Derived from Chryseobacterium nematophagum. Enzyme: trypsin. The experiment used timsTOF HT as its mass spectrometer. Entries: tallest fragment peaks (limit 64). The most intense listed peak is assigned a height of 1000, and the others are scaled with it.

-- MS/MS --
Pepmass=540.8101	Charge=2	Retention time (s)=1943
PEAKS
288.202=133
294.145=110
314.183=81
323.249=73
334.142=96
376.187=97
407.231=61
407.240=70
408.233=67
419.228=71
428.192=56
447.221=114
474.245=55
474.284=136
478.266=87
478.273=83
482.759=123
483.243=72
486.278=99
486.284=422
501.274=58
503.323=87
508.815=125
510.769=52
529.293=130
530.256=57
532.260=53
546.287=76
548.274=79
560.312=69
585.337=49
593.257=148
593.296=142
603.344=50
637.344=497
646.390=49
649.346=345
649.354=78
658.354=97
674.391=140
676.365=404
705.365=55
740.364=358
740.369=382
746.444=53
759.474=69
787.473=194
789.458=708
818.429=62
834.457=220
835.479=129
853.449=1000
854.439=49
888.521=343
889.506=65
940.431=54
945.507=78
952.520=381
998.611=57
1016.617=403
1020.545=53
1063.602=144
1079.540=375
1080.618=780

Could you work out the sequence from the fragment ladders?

Taking the precursor at m/z 540.8101 with its charge of 2+, we get a neutral mass of 1079.606 Da.

y ions: C-terminus first, starting mass water plus a proton (19.018):
y2 294.145: +275.127 = a gap that fits F + Q, or K + M(+15.99) (order open)
y3 407.231: +113.086 = L/I
y4 478.266: +71.035 = A
y5 593.296: +115.030 = D
y6 740.364: +147.068 = F
y7 853.449: +113.085 = L/I
y8 952.520: +99.071 = V
From the last y ion to the intact peptide (MH+): 128.09 = K

b ions, from the N-terminus, starting at a proton (1.007):
b ion 603.344: +602.337 = a gap that this step does not resolve
b ion 674.391: +71.047 = A
b ion 787.473: +113.082 = L/I
MH+ less water exceeds the last b ion by 275.13, corresponding to a gap that fits F + Q, or K + M(+15.99) (order open)

These singly charged ions give only part of the sequence: KVLFDAL{275.127}. I and L are not distinguished.

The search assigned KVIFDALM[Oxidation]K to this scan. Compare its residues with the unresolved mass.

M[Oxidation]K accounts for the 275.127 gap (calc. 275.130).
Peptide mass: 1079.605 Da (calculated).

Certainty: near certain
Ions assigned: y7 at 853.449 | p at 1080.618 | y6-CH4SO at 676.365 | y8 at 952.520 | y6 at 740.364 | y8-CH4SO at 888.521 | b7 at 787.473 | y5 at 593.296 | b6 at 674.391 | internal-IFDA at 447.221 | y2 at 294.145 | internal-IFD at 376.187 | internal-FDA at 334.142 | y4 at 478.266 | b3-H2O at 323.249 | a7 at 759.474 | y3 at 407.231 | b5 at 603.344 | a6 at 646.390 | b5-H2O at 585.337